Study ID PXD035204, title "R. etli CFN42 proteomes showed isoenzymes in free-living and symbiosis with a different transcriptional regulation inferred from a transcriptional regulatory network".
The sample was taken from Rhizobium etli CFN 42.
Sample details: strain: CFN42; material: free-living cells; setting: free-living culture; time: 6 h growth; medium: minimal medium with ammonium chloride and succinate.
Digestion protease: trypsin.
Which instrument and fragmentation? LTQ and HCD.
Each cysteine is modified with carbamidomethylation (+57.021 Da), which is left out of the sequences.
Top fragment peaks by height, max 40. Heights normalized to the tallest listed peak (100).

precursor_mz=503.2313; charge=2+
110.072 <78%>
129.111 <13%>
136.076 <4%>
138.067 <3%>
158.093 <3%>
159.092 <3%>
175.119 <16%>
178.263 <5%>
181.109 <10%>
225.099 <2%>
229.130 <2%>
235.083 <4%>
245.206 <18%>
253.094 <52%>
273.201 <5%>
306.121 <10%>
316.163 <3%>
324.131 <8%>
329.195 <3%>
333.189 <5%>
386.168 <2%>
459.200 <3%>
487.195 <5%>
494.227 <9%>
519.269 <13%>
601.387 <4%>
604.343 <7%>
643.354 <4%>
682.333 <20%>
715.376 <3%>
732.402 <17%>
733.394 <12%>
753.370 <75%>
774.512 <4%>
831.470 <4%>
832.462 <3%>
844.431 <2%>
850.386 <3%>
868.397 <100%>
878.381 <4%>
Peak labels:
imm H 110.07
imm Y 136.08
y1-NH3 158.09
imm W 159.09
y1 175.12
a2 225.10
y2-NH3 229.13
b2-H2O 235.08
b2 253.09
b3-H2O 306.12
y3-NH3 316.16
b3 324.13
y3 333.19
a4 459.20
b4 487.20
prec-H2O²⁺ 494.23
y4 519.27
y5 682.33
y6 753.37
y7-H2O 850.39
y7 868.40
Candidate sequences:
1. HDAYWSAR [99%]
Modified residues: none; Formula: C45H60N14O13; Calculated monoisotopic mass: 1004.4464 Da; Source protein: D-lactate dehydrogenase (cytochrome) (dld, Q2K6G3); Taxon: Rhizobium etli; Measured neutral mass: 1004.448 Da; Order not fixed by the main ion series: S6-A7